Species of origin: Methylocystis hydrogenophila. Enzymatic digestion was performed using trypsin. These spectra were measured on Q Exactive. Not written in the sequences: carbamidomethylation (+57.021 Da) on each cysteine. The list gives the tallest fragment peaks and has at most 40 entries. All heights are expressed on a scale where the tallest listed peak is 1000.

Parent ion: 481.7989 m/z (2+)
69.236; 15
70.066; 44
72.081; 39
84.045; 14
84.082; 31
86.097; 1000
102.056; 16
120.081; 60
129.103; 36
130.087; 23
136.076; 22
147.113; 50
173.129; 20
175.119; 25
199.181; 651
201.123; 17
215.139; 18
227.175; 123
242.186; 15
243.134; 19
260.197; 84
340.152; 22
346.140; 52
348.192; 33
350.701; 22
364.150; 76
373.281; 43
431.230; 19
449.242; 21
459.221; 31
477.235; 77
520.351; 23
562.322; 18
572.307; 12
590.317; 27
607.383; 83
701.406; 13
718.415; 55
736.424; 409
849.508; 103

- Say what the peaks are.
  147.113	y_1 +K
260.197	y_2 +L
373.281	y_3 +L
520.351	y_4 +F
607.383	y_5 +S
736.424	y_6 +E
849.508	y_7 +I
227.175	b_2 +LI
590.317	b_5 +ESF
129.103	y_1-H2O
130.087	y_1-NH3
242.186	y_2-H2O
718.415	y_6-H2O
572.307	b_5-H2O
199.181	a_2
562.322	a_5
215.139	int IE-CO
243.134	int IE
346.140	int ESF-H2O
348.192	int SFL
364.150	int ESF
477.235	int IESF
84.045	imm E-H2O
84.082	imm K-NH3
86.097	imm L/I
102.056	imm E
120.081	imm F

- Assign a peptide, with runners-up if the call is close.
  1. LIESFLLK	99%

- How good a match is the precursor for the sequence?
  -1.6 ppm, based on a calculated m/z of 481.7997.